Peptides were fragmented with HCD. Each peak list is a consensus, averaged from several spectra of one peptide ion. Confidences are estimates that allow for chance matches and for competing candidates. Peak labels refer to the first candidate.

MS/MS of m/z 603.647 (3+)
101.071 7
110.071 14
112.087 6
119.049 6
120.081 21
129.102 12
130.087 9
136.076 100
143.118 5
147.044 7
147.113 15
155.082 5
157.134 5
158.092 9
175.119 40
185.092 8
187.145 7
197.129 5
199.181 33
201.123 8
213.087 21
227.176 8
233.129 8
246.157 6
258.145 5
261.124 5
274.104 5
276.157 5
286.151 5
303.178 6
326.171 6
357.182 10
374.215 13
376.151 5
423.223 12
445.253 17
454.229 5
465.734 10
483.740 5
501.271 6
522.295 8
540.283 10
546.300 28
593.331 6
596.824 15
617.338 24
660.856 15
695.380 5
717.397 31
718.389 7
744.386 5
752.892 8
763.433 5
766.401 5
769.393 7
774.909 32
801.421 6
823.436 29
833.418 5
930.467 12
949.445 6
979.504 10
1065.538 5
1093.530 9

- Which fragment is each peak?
  y1 +R = 175.119; y2 +A = 246.157; y3 +G = 303.178; y4 +A = 374.215; y5 +A = 445.253; y6 +T = 546.300; y7 +A = 617.338; y16(2+) = 774.909; y17(2+) +P = 823.436; b2 +YP = 261.124; b10 = 1093.530; y1-NH3 = 158.092; y3-NH3 = 286.151; y16-NH3(2+) = 766.401; a2 = 233.129; a10 = 1065.538; int(II-CO) = 199.181; int(II) = 227.176; imm Q = 101.071; imm R-NH3 = 112.087; imm Y = 136.076

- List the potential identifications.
  1. YPDLQIIGGNVATAAGAR + a sodium ion in place of a proton (+21.982 Da) (site open) | very high, 99%

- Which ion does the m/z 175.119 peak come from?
  The m/z 175.119 peak is y1, meaning the last residue (R), charge 1+.